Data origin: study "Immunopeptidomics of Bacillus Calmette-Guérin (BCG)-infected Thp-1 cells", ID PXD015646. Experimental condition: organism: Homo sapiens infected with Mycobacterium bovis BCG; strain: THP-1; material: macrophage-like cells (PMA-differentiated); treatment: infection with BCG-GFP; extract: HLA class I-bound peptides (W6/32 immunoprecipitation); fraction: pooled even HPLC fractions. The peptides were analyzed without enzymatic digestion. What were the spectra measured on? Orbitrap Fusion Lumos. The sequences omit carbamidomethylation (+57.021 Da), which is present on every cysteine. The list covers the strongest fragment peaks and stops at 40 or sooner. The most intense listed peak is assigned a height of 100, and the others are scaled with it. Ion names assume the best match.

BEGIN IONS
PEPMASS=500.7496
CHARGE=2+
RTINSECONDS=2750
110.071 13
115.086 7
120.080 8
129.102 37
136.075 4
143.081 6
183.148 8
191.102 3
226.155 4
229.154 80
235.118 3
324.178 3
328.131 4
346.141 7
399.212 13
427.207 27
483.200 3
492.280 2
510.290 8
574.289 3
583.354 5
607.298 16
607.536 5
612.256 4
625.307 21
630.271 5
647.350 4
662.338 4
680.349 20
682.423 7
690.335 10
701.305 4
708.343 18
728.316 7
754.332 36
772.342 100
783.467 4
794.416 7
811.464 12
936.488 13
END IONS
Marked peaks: [(110.071, "H immonium"), (115.086, "a2"), (120.080, "F immonium"), (143.081, "b2"), (229.154, "y2"), (235.118, "int(HP)"), (328.131, "int(PTM(ox)-H2O)"), (346.141, "int(PTM(ox))"), (399.212, "a4"), (427.207, "b4"), (483.200, "int(HPTM(ox))"), (510.290, "y5-CH4SO"), (574.289, "y5"), (607.298, "b6-H2O"), (625.307, "b6"), (647.350, "y6-CH4SO"), (708.343, "b7-CH4SO"), (754.332, "b7-H2O"), (772.342, "b7"), (794.416, "y7-CH4SO")]
Rank 1: AAFHPTM(ox)PL
ID confidence: 0.98
Next best: none in contention
Molecular formula: C46H69N11O12S | Backbone bonds with an ion: 4 of 8 | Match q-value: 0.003 | Residues the ladder does not order: F3-H4, P5-T6, P8-L9